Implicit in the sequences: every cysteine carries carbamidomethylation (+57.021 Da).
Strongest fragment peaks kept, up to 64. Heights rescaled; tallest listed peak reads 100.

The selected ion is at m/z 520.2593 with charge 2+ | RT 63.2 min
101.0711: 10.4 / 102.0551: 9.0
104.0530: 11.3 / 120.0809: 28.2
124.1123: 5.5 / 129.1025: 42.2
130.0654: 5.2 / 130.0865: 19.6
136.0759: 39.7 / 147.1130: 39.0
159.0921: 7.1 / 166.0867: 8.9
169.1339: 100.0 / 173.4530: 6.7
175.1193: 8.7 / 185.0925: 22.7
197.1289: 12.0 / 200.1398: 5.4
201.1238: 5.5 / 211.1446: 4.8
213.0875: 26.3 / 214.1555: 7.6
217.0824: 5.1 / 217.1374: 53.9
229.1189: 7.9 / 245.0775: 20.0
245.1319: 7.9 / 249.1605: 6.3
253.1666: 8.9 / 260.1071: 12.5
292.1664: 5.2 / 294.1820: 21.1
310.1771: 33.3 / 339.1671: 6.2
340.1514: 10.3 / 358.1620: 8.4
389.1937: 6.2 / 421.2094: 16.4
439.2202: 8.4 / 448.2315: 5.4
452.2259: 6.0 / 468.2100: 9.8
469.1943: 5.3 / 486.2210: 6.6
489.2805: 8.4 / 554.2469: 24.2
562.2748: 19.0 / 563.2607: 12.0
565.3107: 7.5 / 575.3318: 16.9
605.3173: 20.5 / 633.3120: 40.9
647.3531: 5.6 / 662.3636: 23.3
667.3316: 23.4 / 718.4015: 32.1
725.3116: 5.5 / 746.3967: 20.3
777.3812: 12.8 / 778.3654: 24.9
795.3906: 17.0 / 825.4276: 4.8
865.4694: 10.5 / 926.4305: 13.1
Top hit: LMQIDEYK [99%]
Molecular formula: C46H74N10O15S | Precursor mass error: -1.5 ppm | Intensity explained: 43% | Bond coverage: 7 of 7 | From protein: Fe(3+) ions import ATP-binding protein FbpC (fbpC, Q8RGC8) | Position in protein: 121-128 | Organism: Fusobacterium nucleatum | Precursor neutral mass: 1038.504 Da | Order not shown by the fragments: none
Peak assignments: 147.1130 y1; 310.1771 y2; 439.2202 y3; 554.2469 y4; 667.3316 y5; 795.3906 y6; 926.4305 y7; 245.1319 b2; 129.1025 y1-H2O; 130.0865 y1-NH3; 292.1664 y2-H2O; 421.2094 y3-H2O; 777.3812 y6-H2O; 778.3654 y6-NH3; 389.1937 y6-H2O++; 217.1374 a2; 340.1514 internal-IDE-H2O; 358.1620 internal-IDE; 486.2210 internal-QIDE; 101.0711 imm. Q; 102.0551 imm. E; 104.0530 imm. M; 136.0759 imm. Y

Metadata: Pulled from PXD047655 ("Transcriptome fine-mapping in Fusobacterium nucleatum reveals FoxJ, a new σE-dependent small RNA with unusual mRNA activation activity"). Organism: Fusobacterium nucleatum subsp. nucleatum ATCC 23726. Sample conditions: strain: ATCC 23726; material: cells; genome: NZ_CP028109.1. Proteins were subjected to digestion with trypsin. The instrument in this experiment was Orbitrap Fusion; ions were fragmented by HCD.